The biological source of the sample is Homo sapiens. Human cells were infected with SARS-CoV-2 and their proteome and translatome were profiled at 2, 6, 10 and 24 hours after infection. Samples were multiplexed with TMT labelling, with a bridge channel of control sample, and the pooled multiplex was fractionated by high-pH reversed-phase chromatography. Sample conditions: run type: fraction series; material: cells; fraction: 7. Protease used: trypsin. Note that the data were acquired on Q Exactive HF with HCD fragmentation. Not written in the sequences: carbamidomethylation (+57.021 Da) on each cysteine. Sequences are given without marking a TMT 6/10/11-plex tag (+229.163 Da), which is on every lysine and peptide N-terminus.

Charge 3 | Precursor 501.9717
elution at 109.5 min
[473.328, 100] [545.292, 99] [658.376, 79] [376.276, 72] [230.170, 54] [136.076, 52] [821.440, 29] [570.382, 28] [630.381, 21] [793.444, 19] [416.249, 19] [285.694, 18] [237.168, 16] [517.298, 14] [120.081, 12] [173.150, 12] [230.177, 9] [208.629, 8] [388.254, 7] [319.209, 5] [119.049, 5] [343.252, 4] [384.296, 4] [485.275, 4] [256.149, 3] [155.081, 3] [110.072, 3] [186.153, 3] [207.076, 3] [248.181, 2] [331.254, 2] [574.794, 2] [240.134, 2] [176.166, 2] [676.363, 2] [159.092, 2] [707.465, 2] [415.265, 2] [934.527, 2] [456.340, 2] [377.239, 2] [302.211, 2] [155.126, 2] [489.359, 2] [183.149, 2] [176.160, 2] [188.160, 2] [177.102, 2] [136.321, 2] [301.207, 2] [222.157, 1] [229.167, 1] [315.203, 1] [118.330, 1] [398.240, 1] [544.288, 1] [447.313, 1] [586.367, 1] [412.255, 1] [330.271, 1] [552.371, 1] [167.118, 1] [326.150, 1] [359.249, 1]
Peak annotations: 376.276 is y1; 473.328 is y2; 237.168 is y2²⁺; 570.382 is y3; 285.694 is y3²⁺; 416.249 is b1; 545.292 is b2; 658.376 is b3; 821.440 is b4; 934.527 is b5; 359.249 is y1-NH3; 552.371 is y3-H2O; 388.254 is a1; 517.298 is a2; 630.381 is a3; 793.444 is a4; 136.076 is imm. Y; 159.092 is imm. W; 230.170 is whole tag
Call: WELYIPPK [99%]
Formula: C69[13C]8H116N12[15N]2O16
Share of listed intensity explained: 83%
Bond coverage: 7 of 7
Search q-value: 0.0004
Precursor neutral mass: 1502.893 Da